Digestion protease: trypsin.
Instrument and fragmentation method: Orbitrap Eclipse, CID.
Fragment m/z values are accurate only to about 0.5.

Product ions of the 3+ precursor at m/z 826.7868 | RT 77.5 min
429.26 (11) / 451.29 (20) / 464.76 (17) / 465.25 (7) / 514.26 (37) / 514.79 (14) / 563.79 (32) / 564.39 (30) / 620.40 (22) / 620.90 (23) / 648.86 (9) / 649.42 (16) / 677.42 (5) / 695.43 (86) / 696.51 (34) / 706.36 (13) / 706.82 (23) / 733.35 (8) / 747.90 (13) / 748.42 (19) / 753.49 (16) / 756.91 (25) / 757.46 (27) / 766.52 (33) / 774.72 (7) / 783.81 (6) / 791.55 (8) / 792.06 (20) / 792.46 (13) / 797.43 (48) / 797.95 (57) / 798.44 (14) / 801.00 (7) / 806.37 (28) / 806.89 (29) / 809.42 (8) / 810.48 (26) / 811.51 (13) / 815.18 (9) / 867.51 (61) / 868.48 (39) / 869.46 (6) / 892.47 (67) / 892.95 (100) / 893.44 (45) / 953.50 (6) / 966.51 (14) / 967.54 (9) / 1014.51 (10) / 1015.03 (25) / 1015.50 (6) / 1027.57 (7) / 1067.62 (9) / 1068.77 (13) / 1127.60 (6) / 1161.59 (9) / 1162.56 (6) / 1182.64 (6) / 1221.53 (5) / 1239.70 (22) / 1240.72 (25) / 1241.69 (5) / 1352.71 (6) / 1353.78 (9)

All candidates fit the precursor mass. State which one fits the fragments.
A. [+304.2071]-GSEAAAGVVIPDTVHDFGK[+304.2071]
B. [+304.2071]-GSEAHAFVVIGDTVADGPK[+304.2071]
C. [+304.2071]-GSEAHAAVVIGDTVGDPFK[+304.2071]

[+304.2071]-GSEAHAAVVIGDTVGDPFK[+304.2071], option C.

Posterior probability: 99%
Labelled peaks: 892.95 -> b16(2+), 695.43 -> y3, 867.51 -> y5, 797.43 -> b14-H2O(2+), 868.48 -> y5 M+1, 514.26 -> b8(2+), 696.51 -> y3 M+1, 563.79 -> b9(2+), 806.89 -> b14(2+), 810.48 -> y4, 756.91 -> b13(2+), 620.40 -> b10(2+) or y9(2+), 1239.70 -> y9 or b10, 451.29 -> y1, 464.76 -> b7(2+), 966.51 -> y6, 792.46 -> y4-H2O, 706.36 -> b12(2+), 747.90 -> b13-H2O(2+), 429.26 -> b6(2+), 1014.51 -> b18(2+), 1067.62 -> y7, 967.54 -> y6 M+1, 648.86 -> b11(2+), 1027.57 -> b8, 1352.71 -> y10, 1182.64 -> y8